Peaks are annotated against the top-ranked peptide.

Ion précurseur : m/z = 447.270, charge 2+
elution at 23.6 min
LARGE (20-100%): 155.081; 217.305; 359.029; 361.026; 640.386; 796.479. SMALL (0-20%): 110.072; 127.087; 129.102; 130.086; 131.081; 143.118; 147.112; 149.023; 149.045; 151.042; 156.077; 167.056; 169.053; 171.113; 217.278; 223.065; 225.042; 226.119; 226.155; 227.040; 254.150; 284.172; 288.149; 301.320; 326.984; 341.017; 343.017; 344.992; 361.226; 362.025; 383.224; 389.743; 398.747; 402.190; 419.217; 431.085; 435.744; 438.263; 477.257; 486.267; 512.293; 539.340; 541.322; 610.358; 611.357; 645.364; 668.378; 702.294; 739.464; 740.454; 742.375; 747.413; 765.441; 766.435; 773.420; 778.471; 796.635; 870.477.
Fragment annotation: 147.112 [y1], 284.172 [y2], 541.322 [y4], 640.386 [y5], 739.464 [y6], 796.479 [y7], 398.747 [y7++], 155.081 [b2], 254.150 [b3], 610.358 [b6], 747.413 [b7], 129.102 [y1-H2O], 130.086 [y1-NH3], 361.226 [y6-H2O++], 778.471 [y7-H2O], 389.743 [y7-H2O++], 127.087 [a2], 226.155 [a3], 438.263 [precursor-H2O++], 110.072 [H immonium]
Best match: PGVVTRHK (high)
Modifications: none; Elemental formula: C39H68N14O10; Monoisotopic mass: 892.5243 Da; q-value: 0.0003; Species: Mus musculus; Neutral mass: 892.525 Da; Residues the ladder does not order: T5-R6

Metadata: Sampled organism(s): Mus musculus. Conditions of this sample: strain: C57BL/10J; extract: SDS lysate, MED FASP LysC and trypsin digest. The proteins were cleaved with trypsin. Spectra from Q Exactive HF, fragmentation method HCD.